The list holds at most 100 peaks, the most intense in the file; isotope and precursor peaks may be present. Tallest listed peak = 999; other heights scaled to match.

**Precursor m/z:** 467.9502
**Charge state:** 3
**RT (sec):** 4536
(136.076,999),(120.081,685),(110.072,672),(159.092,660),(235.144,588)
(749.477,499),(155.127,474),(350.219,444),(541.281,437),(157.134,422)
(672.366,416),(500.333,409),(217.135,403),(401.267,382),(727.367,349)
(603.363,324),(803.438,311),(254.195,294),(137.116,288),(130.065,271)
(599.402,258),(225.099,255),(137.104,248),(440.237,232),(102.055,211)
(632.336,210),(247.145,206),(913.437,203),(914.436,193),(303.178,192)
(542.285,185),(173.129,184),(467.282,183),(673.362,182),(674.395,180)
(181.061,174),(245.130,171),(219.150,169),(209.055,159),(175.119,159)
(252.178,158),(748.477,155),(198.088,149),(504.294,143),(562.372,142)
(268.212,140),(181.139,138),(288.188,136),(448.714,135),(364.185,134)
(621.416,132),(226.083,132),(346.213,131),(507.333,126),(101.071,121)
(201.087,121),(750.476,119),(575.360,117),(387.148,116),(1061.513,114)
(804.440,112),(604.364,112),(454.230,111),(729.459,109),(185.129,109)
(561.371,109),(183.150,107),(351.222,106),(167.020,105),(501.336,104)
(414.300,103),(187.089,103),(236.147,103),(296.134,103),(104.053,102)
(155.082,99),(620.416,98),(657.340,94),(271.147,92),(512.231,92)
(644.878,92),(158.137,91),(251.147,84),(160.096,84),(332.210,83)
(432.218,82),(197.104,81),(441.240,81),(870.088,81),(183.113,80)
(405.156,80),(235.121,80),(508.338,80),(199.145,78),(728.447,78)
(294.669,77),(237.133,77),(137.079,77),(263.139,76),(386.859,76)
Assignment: LVHPGVAEVVFVK(+8.01), probability 99%
Chemical formula: C61[13C]6H108N14[15N]2O16; Error: +1.2 ppm; Explained intensity: 31%; Backbone bonds with an ion: 10 of 12; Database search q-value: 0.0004; From protein: Polymerase delta-interacting protein 3 (POLDIP3, Q9BY77); Position in protein: 311-323; Taxon: Homo sapiens
Ions assigned:
* 102.055 = Imm-E
* 110.072 = Imm-H
* 120.081 = Imm-F
* 137.116 = y_1-H2O
* 155.127 = y_1
* 254.195 = y_2
* 332.210 = b_3-H2O
* 346.213 = internal VVF
* 350.219 = b_3
* 351.222 = b_3 isotope
* 401.267 = y_3
* 454.230 = internal PGVAE
* 500.333 = y_4
* 501.336 = y_4 isotope
* 504.294 = b_5
* 599.402 = y_5
* 603.363 = b_6
* 604.364 = b_6 isotope
* 644.878 = y_12++
* 674.395 = b_7
* 728.447 = y_6
* 803.438 = b_8
* 804.440 = b_8 isotope

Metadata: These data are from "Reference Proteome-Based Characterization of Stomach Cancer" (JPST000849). Sample: Homo sapiens. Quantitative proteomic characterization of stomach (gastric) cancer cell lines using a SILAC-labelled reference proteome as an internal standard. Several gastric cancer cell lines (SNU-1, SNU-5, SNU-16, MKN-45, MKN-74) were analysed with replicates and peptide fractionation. Conditions of this sample: strain: SNU-1; material: cells; health: stomach cancer; fraction: fraction 7. Digestion of the proteins employed trypsin. Instrument used: Q Exactive. Fragmentation used: HCD.